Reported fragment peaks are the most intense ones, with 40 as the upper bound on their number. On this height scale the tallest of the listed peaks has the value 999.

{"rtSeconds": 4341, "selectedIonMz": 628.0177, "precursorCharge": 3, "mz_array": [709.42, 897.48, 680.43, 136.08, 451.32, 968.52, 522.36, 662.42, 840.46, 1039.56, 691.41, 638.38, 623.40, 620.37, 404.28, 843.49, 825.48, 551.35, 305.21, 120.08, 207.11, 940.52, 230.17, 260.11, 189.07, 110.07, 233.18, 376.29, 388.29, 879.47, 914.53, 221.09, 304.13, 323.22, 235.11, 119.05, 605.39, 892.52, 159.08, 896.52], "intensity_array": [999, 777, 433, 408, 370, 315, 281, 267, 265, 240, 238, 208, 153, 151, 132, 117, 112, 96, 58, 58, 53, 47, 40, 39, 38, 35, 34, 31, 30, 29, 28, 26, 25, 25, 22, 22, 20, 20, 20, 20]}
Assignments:
mz,ion
120.08,imm F
136.08,imm Y
159.08,internal SA
189.07,internal MG
207.11,internal FS-CO
221.09,internal YG
235.11,internal FS
260.11,internal AMG
305.21,whole tag
376.29,a1
404.28,b1
451.32,y1
522.36,y2
551.35,b2
605.39,y3-H2O
620.37,b3-H2O
623.40,y3
638.38,b3
662.42,y4-H2O
680.43,y4
691.41,b4-H2O
709.42,b4
825.48,y5-H2O
840.46,b5
843.49,y5
879.47,b6-H2O
896.52,y6-H2O
897.48,b6
914.53,y6
940.52,a7
968.52,b7
1039.56,b8
Possible sequences:
- [+304.2071]-VFSAMGAAYGTAK[+304.2071]	99%
Elemental formula: C73[13C]14H138N16[15N]4O23S | Calculated mass: 1881.0316 Da | Explained intensity: 96% | Protein match: V-type proton ATPase 16 kDa proteolipid subunit c (Atp6v0c, P63081) | Location: 24-36 | Taxon: Rattus norvegicus | Measured neutral mass: 1881.031 Da | Order taken from the database: none

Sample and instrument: Origin (species): Rattus norvegicus. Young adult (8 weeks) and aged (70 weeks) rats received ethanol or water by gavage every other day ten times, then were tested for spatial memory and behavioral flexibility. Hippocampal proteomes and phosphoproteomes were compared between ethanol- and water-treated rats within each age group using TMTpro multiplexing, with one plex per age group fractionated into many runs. Recorded for this sample: material: hippocampus; time: young adult (8 weeks old at start); tmt mix: ethanol gavage and water gavage rats; fraction: 21. Enzymatic digestion was performed using trypsin. The mass spectrometer used for acquisition was Q Exactive HF.